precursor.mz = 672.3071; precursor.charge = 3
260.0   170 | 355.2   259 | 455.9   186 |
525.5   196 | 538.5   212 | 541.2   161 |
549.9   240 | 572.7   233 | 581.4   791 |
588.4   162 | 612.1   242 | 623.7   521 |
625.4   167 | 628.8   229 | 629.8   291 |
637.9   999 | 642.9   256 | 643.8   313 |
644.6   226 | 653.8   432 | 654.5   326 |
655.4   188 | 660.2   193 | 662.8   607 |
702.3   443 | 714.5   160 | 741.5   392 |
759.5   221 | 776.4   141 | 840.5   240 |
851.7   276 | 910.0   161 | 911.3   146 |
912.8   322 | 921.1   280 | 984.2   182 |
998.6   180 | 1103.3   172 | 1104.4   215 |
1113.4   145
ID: NRQENVEQYLENYC(+57.02)R (almost certain)
Elemental formula: C83H127N27O30S; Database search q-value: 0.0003; Protein match: Alpha-N-acetylglucosaminidase (Amuc_0060, B2ULB7); Residues whose order the peaks leave open: N1-Q8, L10-E11, Y13-C14
What each peak is: 637.9 -> y9++ or b10++ | 581.4 -> b9++ | 702.3 -> b11++ | 741.5 -> y5 or b6 | 921.1 -> b14++ | 612.1 -> y4 | 759.5 -> b12++ | 998.6 -> b8 | 625.4 -> b5-NH3

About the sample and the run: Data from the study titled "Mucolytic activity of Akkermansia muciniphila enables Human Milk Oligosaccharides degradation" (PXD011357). Organism of origin: Akkermansia muciniphila ATCC BAA-835. Proteins were proteolysed with trypsin. MS2 spectra: CID, acquired on LTQ Orbitrap. MS2 resolution: low (0.5 m/z tolerance).